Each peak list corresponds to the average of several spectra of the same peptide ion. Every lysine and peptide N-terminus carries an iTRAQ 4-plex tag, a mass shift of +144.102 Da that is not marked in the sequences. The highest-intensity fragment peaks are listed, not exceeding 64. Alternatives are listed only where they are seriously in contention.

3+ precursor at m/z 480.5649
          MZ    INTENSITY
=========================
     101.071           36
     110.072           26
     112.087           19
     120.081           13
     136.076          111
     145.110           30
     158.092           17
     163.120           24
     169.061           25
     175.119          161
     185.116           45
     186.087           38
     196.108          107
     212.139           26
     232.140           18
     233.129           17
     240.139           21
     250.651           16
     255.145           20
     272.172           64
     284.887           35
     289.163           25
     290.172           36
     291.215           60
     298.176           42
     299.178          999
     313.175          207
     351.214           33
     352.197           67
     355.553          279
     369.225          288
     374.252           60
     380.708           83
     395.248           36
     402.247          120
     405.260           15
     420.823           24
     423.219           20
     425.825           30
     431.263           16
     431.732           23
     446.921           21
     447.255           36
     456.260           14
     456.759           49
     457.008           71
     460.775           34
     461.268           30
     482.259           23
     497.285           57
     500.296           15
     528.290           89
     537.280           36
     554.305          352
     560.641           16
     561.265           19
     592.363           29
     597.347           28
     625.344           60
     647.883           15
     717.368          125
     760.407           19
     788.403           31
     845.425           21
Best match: SGLGS(ph)PYGQPPR [0.99]
Modifications: phosphorylation on S5
Monoisotopic mass: 1438.6728 Da
Residues whose order the peaks leave open: G4-P6
Peak assignments:
* 175.119 = y1
* 272.172 = y2
* 369.225 = y3
* 185.116 = y3++
* 497.285 = y4
* 554.305 = y5
* 717.368 = y6
* 232.140 = b1
* 289.163 = b2
* 402.247 = b3
* 158.092 = y1-NH3
* 255.145 = y2-NH3
* 351.214 = y3-H2O
* 352.197 = y3-NH3
* 537.280 = y5-NH3
* 528.290 = b5-H3PO4
* 625.344 = b6-H3PO4
* 788.403 = b7-H3PO4
* 845.425 = b8-H3PO4
* 374.252 = a3
* 101.071 = imm. Q
* 112.087 = imm. R-NH3
* 136.076 = imm. Y
* 145.110 = cleaved tag

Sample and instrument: The sample analysed here came from Mus musculus. Fragmentation = HCD.